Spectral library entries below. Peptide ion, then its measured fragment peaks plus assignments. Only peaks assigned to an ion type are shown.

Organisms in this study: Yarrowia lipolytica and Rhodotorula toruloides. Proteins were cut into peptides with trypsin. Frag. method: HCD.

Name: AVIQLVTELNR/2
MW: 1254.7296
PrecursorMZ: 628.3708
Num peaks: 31
143.117 20 a2
171.112 21 b2
175.118 4 y1
214.155 3 int. IQ-CO
242.149 40 int. IQ
284.196 15 b3
289.162 6 y2
341.218 5 int. VIQ
355.234 11 int. IQL
384.260 2 a4
395.229 4 b4-NH3
402.246 10 y3
412.255 19 b4
454.301 4 int. VIQL
477.772 18 y8-H2O 2+
486.777 5 y8 2+
497.345 4 a5
508.313 3 b5-NH3
525.340 18 b5
531.288 15 y4
534.805 5 y9-NH3 2+
543.318 12 y9 2+
615.308 2 y5-NH3
624.409 5 b6
632.336 62 y5
713.396 2 y6-H2O
731.404 91 y6
826.481 2 y7-H2O
844.488 100 y7
972.545 60 y8
1085.628 25 y9
ID confidence: 99%

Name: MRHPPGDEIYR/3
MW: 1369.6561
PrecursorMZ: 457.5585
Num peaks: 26
110.071 8 imm. H
136.075 5 imm. Y
175.118 12 y1
213.107 7 b3 2+
261.633 3 b4 2+
271.121 8 b2-NH3
288.148 26 b2
338.182 7 y2
338.670 3 b6 2+
367.161 4 int. PPGD
396.183 11 b7 2+
397.214 7 a3
407.196 5 b3-H2O
408.179 9 b3-NH3
425.207 100 b3
451.264 8 y3
460.704 7 b8 2+
473.734 87 y8 2+
580.309 15 y4
620.316 4 y10 2+
695.335 12 y5
752.354 29 y6
831.395 3 y7-H2O
832.383 3 y7-NH3
849.406 60 y7
946.462 5 y8
ID confidence: 99%

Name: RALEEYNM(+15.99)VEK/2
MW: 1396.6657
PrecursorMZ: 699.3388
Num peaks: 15
129.101 4 y1-H2O
130.086 2 y1-NH3
136.075 2 imm. Y
147.111 5 y1
258.146 3 y2-H2O
276.154 4 y2
512.229 8 b8 2+
599.316 4 b5
667.339 100 p-CH4SO 2+
690.331 5 p-H2O 2+
762.372 3 b6
876.421 7 b7
1023.450 5 b8
1122.519 6 b9
1251.560 6 b10
ID confidence: 99%

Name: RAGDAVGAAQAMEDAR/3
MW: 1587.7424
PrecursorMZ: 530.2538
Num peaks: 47
115.086 2 int. AA-CO
129.066 2 int. AG
143.081 2 int. AA
175.119 6 y1
200.103 23 int. AQ
246.156 42 y2
271.140 4 int. AAQ
285.653 4 b6 2+
311.136 7 y5 2+
314.164 18 b7 2+
328.161 3 int. GAAQ
349.683 31 b8 2+
361.183 13 y3
376.195 2 b9-H2O 2+
385.201 22 b9 2+
400.194 11 b4
401.679 15 y7-H2O 2+
410.684 4 y7 2+
437.690 5 y8-NH3 2+
440.226 2 b10-H2O 2+
446.203 2 y8 2+
449.231 6 b10 2+
471.231 29 b5
484.749 15 b11 2+
490.226 30 y4
524.252 3 p-H2O 3+
542.304 9 a6
570.300 28 b6
621.266 70 y5
627.321 82 b7
670.361 14 a8
674.294 2 y6-H2O
692.303 100 y6
698.358 95 b8
741.400 12 a9
769.394 41 b9
802.351 5 y7-H2O
803.336 24 y7-NH3
820.361 48 y7
874.371 2 y8-NH3
891.397 20 y8
897.452 14 b10
940.492 2 a11
962.436 3 y9
968.488 10 b11
1002.428 3 y10-NH3
1019.456 10 y10
ID confidence: 99%

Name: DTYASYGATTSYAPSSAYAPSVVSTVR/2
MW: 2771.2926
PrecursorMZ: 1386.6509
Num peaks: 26
136.075 6 imm. Y
362.130 5 b3-H2O
380.144 6 b3
451.183 6 b4
462.266 18 y4
520.200 6 b5-H2O
561.339 13 y5
660.401 5 y6
740.284 7 b7-H2O
811.329 11 b8-H2O
829.333 11 b8
844.488 64 y8
912.379 10 b9-H2O
915.521 26 y9
1013.424 11 b10-H2O
1078.576 12 y10
1236.660 8 y12
1334.551 10 b13-H2O
1352.586 10 b13
1420.740 92 y14
1421.743 100 y14 isotope
1491.775 42 y15
1654.830 13 y16
1655.847 18 y16 isotope
1741.848 11 y17
1842.925 6 y18
ID confidence: 99%